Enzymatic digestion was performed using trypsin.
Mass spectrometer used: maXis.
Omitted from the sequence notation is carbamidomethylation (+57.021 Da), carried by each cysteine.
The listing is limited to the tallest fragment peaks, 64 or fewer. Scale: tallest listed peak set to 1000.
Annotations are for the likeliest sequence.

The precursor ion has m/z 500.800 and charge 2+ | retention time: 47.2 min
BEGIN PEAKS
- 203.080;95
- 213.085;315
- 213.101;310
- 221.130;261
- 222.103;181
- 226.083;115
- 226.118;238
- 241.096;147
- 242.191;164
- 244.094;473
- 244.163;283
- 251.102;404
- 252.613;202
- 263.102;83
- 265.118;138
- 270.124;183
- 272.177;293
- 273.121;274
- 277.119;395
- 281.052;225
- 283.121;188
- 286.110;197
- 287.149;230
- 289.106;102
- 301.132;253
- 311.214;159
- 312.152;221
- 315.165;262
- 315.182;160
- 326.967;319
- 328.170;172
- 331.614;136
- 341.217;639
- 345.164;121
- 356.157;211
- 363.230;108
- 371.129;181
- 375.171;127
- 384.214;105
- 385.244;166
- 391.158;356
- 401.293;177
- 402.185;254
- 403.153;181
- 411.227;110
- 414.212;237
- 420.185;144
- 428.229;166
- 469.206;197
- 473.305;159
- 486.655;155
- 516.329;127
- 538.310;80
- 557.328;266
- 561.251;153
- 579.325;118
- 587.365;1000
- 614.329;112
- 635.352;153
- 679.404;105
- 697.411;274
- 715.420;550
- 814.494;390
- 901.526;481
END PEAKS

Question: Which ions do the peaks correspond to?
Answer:
  401.293 y_3
  587.365 y_4
  715.420 y_5
  814.494 y_6
  901.526 y_7

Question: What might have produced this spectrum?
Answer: VSVQWILR, probability 0.98

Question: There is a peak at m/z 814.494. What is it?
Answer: For m/z 814.494, the assignment is y_6: the last 6 residues (VQWILR), charge 1+.

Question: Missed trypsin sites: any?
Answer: No site was missed.

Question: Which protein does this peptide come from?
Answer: leucine--tRNA ligase (AT9943_LOCUS3502, A0A7G2E046), residues 463 to 470; it is shared, with other genes numbering 5.

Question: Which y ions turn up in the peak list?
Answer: y3, y4, y5, y6 and y7.